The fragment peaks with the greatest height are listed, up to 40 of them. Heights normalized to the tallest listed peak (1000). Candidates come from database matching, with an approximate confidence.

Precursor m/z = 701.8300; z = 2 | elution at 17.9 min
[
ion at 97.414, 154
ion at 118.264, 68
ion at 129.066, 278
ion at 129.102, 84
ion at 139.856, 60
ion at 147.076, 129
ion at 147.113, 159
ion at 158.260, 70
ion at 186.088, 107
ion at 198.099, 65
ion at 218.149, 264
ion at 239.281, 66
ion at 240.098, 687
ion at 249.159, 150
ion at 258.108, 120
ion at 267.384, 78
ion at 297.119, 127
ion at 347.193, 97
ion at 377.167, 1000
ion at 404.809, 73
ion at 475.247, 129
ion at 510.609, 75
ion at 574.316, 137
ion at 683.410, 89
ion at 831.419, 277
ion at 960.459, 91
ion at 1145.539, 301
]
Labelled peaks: 129.102: y1-H2O; 147.113: y1; 186.088: internal QG; 218.149: y2; 240.098: b2-H2O; 258.108: b2; 297.119: b3-H2O; 347.193: y3; 475.247: y4; 574.316: y5; 831.419: y7; 960.459: y8; 1145.539: y10
Possible sequences: {"Q(deam)QGQEEQVQEAK": "65%", "QQGQEEQVQEAK picked at isotope +1": "15%", "QQ(deam)GQEEQVQEAK": "10%"}
Protein match: Ankyrin-1 (ANK1, P16157); Neutral mass: 1401.645 Da

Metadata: The sample material stems from Homo sapiens. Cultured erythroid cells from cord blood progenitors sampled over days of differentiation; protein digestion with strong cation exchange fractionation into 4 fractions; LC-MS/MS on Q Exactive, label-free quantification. Sample conditions: material: cord blood-derived erythroid cells; fraction: SCX fraction 1; method: Q Exactive, label-free. Protein digestion was performed with trypsin. For these spectra the fragmentation method was HCD.